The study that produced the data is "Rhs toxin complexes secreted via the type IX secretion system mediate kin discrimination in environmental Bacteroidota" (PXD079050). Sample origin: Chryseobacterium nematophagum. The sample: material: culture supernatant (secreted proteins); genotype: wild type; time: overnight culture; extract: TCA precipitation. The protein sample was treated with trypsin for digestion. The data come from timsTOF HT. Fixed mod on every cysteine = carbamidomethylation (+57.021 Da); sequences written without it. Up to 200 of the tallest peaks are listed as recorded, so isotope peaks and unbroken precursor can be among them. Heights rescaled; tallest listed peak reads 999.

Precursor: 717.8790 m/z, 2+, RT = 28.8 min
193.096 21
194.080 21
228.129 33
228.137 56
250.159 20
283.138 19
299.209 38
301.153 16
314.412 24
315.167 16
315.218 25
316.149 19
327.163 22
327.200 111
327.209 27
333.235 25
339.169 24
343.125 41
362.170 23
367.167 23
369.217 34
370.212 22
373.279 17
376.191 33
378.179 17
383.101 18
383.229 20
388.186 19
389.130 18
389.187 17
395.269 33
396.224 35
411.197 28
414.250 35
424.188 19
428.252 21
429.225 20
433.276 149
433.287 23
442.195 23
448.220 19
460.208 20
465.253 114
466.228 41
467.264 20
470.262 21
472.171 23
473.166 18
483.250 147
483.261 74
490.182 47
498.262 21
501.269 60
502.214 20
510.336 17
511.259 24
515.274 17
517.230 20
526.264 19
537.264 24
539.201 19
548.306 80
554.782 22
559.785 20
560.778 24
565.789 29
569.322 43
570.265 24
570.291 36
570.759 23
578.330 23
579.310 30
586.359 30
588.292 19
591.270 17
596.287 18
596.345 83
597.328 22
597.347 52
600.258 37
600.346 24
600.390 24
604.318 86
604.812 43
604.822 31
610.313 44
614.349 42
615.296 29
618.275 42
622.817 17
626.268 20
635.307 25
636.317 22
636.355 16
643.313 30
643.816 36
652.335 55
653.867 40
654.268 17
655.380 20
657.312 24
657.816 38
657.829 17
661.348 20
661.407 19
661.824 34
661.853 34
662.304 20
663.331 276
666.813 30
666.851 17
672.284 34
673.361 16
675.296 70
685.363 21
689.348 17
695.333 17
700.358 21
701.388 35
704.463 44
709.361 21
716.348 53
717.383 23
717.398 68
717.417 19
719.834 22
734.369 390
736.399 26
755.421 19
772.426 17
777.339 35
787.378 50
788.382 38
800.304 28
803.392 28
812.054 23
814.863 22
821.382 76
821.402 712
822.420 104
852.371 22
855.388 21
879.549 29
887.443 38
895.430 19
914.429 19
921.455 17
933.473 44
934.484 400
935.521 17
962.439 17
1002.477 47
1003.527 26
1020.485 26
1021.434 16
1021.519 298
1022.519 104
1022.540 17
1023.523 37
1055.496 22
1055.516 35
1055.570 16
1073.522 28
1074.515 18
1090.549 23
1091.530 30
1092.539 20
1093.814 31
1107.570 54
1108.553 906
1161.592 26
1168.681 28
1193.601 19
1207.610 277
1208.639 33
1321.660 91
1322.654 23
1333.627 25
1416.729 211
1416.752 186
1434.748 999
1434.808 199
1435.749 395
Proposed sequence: LNVSSISADDTKGK - high, 99%
Formula: C59H103N17O24
Intensity explained: 59%
Cleavages seen: 10 of 13
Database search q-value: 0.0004
Order taken from the database: T11-K14
Labelled peaks: 228.137 b2, 283.138 int. NVS-18, 299.209 a3, 301.153 int. NVS, 327.200 b3, 388.186 int. NVSS, 389.130 int. SADD, 396.224 b4-18, 411.197 y8^2, 433.276 y4, 460.208 int. DDTK, 483.261 b5-18, 501.269 b5, 511.259 y10^2, 548.306 y5, 554.782 y11^2, 586.359 a6, 596.345 b6-18, 597.328 b6-17, 597.347 b6-18+i, 604.318 y12^2, 604.822 y12^2+i, 614.349 b6, 652.335 y13-18^2, 663.331 y6, 701.388 b7, 709.361 prec-17^2, 734.369 y7, 772.426 b8, 803.392 y8-18, 821.402 y8, 887.443 b9, 934.484 y9, 1002.477 b10, 1021.519 y10, 1022.519 y10+i, 1023.523 y10+2i, 1090.549 y11-18, 1091.530 y11-17, 1092.539 y11-17+i, 1108.553 y11, 1207.610 y12, 1321.660 y13, 1322.654 y13+i, 1434.748 prec, 1435.749 prec+i